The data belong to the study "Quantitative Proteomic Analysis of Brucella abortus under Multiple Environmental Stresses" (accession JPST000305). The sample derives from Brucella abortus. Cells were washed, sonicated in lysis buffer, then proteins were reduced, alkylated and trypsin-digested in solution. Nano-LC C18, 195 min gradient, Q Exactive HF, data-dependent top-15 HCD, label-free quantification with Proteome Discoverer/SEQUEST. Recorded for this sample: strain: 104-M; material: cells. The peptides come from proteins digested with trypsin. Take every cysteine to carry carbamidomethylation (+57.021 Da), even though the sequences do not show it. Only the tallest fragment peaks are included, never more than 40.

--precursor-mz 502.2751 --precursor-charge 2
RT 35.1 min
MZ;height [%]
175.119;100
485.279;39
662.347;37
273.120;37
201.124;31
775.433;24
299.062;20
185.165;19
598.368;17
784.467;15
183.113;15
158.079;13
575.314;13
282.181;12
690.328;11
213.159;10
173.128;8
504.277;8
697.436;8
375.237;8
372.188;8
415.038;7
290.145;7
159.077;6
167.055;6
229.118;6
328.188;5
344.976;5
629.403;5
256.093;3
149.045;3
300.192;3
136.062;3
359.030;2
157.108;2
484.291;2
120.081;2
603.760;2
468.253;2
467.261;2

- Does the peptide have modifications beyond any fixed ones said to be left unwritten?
  None.

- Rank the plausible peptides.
  EVLSAESIR
Match probability: 99%

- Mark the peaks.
  175.12 y1+, 375.24 y3+, 504.28 y4+, 575.31 y5+, 662.35 y6+, 775.43 y7+, 229.12 b2+, 157.11 y1-H2O+, 201.12 a2+, 159.08 int. SA, 185.17 int. VL-CO, 213.16 int. VL, 282.18 int. VLS-H2O, 300.19 int. VLS

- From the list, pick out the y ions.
  y1, y3, y4, y5, y6 and y7.

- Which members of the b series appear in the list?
  b2.

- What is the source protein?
  Iron compound ABC transporter, ATP-binding protein (BruAb2_0478, Q578N4), residues 221 to 229.

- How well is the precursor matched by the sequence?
  Calculated m/z: 502.2746; error: +1.1 ppm.